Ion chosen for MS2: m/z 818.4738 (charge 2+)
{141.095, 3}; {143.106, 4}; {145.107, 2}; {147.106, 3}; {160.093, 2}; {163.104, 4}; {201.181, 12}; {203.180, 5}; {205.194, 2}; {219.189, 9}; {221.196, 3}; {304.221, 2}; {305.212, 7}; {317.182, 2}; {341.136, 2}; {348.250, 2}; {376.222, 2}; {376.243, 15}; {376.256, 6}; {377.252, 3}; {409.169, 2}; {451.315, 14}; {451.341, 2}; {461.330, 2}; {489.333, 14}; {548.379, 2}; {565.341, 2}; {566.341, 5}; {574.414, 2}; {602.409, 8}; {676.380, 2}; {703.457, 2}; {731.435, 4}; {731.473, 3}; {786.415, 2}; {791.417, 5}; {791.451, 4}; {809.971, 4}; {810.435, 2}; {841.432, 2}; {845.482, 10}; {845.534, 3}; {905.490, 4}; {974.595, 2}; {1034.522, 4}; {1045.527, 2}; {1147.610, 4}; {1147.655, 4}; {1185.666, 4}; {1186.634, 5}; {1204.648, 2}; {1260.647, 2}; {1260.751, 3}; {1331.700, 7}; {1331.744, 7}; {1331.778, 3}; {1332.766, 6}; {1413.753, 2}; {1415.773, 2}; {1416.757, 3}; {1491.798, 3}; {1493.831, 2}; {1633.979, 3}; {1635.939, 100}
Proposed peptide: (+304.21)-AILENPQDK(+304.21) (99%)
Modifications: an iTRAQ 8-plex tag on the N-terminus and an iTRAQ 8-plex tag on K9; Formula: C58[13C]14H122N18[15N]2O22; Monoisotopic mass: 1634.9453 Da; Precursor mass error: -7.5 ppm; Share of listed intensity explained: 56%; From protein: NADH-cytochrome b5 reductase (Ahy_A06g028971, A0A445CS99); Residues: 169-177; Species: Arachis hypogaea; Stretches of unproven order: P6-Q7
Explained peaks:
* 305.21 = intact tag
* 348.25 = a1+
* 376.26 = b1+
* 451.32 = y1+
* 461.33 = a2+
* 489.33 = b2+
* 566.34 = y2+
* 574.41 = a3+
* 602.41 = b3+
* 676.38 = y3-H2O+
* 703.46 = a4+
* 731.47 = b4+
* 791.45 = y4+
* 809.97 = precursor-NH3++
* 845.48 = b5+
* 905.49 = y5+
* 1034.52 = y6+
* 1147.61 = y7+
* 1635.94 = precursor+

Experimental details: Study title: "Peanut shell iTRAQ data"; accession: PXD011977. The analysed material came from Arachis hypogaea. Sample conditions: run type: fraction series; material: shell; extract: high-pH reversed-phase peptide fraction; itraq channels: mixed treatment conditions. Proteins were cut into peptides with trypsin. The experiment used TripleTOF 5600 as its mass spectrometer.